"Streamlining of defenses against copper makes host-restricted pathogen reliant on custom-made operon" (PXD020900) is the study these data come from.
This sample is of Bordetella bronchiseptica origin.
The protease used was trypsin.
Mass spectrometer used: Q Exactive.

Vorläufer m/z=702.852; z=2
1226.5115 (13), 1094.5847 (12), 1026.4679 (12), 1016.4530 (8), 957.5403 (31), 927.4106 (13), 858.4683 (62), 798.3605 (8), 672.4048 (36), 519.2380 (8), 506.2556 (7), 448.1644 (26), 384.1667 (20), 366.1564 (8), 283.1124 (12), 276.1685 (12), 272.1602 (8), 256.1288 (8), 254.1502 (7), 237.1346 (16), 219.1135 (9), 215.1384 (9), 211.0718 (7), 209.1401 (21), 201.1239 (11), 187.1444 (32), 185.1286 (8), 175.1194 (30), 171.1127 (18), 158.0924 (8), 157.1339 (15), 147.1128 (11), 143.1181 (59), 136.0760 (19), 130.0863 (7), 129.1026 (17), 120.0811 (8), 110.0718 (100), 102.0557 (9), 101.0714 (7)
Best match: M[Oxidation]YHVGEPSILSR (prob. 0.90)
PTMs: oxidation on M1
Molecular formula: C61H97N17O19S
Monoisotopic mass: 1403.6867 Da
Share of listed intensity explained: 56%
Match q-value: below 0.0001
Measured neutral mass: 1403.689 Da
Fragment annotation: 102.0557 = immonium E; 110.0718 = immonium H; 136.0760 = immonium Y; 158.0924 = y1-NH3; 175.1194 = y1; 201.1239 = internal-SI; 209.1401 = internal-HV-CO; 237.1346 = internal-HV; 283.1124 = a2; 384.1667 = b3-CH4SO; 448.1644 = b3; 672.4048 = y6; 858.4683 = y8; 957.5403 = y9; 1094.5847 = y10